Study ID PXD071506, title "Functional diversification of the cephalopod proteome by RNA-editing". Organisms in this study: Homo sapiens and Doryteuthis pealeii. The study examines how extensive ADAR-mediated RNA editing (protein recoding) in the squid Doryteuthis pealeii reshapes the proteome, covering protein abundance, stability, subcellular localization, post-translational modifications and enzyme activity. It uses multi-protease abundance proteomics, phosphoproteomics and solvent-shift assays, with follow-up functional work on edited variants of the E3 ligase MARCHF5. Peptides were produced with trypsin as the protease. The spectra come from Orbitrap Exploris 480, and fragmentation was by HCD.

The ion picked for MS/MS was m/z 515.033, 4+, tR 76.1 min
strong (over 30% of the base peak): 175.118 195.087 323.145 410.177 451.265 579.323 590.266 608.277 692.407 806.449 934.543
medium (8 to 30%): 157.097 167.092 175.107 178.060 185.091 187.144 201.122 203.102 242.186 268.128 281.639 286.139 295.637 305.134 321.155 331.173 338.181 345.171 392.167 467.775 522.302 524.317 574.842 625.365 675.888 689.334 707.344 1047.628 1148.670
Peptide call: GHQSPTVTTTLKNLGALYR (prob. 99%)
Molecular formula: C90H149N27O28 | Monoisotopic mass: 2056.1065 Da | Matched intensity: 94% | Bonds covered: 16 of 18 | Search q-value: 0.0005 | Stretches of unproven order: G1-H2, P5-T6
Fragment annotation:
806.449 → y7
579.323 → y5
195.087 → b2
410.177 → b4
934.543 → y8
590.266 → b6-H2O
608.277 → b6
692.407 → y6
323.145 → b3
175.118 → y1
451.265 → y3
522.302 → y4
675.888 → y12^2
338.181 → y2
467.775 → y8^2
185.091 → internal-SP
286.139 → internal-SPT
625.365 → y11^2
707.344 → b7
203.102 → internal-TT
574.842 → y10^2
175.107 → internal-TT-CO
1047.628 → y9
321.155 → y2-NH3
392.167 → b4-H2O
524.317 → y9^2
167.092 → a2
242.186 → internal-LK
1148.670 → y10
345.171 → b7-H2O^2
689.334 → b7-H2O
268.128 → internal-SPT-H2O
201.122 → internal-TV
305.134 → b3-H2O
157.097 → internal-SP-CO
295.637 → b6-H2O^2